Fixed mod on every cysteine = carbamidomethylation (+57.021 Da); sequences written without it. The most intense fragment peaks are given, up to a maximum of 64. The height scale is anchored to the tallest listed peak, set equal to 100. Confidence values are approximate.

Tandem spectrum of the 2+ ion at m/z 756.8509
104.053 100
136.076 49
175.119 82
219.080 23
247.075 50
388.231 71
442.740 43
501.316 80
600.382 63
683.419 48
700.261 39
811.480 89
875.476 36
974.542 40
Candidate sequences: {"MDNNYQM(+15.99)VLNVR": "almost certain, 99%"}
Molecular formula: C62H101N19O21S2
Calculated monoisotopic mass: 1511.6861 Da
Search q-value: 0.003
Residues the ladder does not order: M1-D2, N3-Y5, Q6-M7, N10-V11
Fragment matches:
  104.05 M immonium
  136.08 Y immonium
  175.12 y1
  219.08 a2
  247.08 b2
  388.23 y3
  501.32 y4
  600.38 y5
  683.42 y6-CH4SO
  811.48 y7-CH4SO
  875.48 y7
  974.54 y8-CH4SO

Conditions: The peptides come from proteins digested with trypsin. Note that the instrument was Q Exactive.